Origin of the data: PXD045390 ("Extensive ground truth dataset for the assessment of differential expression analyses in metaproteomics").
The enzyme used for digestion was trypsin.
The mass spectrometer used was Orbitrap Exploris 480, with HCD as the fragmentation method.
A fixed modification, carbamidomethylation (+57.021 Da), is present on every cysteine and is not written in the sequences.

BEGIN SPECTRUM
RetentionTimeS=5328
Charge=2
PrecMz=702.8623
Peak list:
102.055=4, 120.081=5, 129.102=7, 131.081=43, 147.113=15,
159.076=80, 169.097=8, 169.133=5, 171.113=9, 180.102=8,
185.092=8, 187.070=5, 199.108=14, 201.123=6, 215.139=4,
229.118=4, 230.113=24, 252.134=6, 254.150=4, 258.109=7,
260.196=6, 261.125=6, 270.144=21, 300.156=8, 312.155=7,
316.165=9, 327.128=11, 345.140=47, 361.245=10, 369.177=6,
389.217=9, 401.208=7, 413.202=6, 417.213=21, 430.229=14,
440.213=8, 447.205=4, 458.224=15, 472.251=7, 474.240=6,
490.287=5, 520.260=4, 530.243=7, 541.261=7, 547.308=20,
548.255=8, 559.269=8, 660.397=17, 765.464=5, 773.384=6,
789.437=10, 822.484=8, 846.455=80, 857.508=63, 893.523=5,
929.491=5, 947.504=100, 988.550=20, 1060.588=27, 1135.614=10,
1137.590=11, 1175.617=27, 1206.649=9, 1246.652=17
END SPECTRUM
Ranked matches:
#1 SAADLTGELGETLK, medium, 65%
#2 SAADLTGEIGETLK, very low, 30%
Peak annotations for the leading candidate: 102.055 [E immonium] | 129.102 [y1-H2O] | 131.081 [a2] | 147.113 [y1] | 159.076 [b2] | 171.113 [internal LG] | 187.070 [internal AD] | 201.123 [internal DL-CO] | 215.139 [internal LT] | 229.118 [internal DL] | 230.113 [b3] | 258.109 [internal AAD] | 260.196 [y2] | 300.156 [internal ADL] | 327.128 [b4-H2O] | 345.140 [b4] | 361.245 [y3] | 430.229 [a5] | 440.213 [b5-H2O] | 458.224 [b5] | 490.287 [y4] | 541.261 [b6-H2O] | 547.308 [y5] | 559.269 [b6] | 660.397 [y6] | 789.437 [y7] | 846.455 [y8] | 929.491 [y9-H2O] | 947.504 [y9] | 1060.588 [y10] | 1175.617 [y11] | 1246.652 [y12]
Probable second peptide in the scan: TPAFMPVGTVGTVK/2 at m/z 702.88, with 199.108 [b2] | 270.144 [b3] | 417.213 [b4] | 548.255 [b5] | 857.508 [y9] | 988.550 [y10] | 1135.614 [y11] | 1206.649 [y12]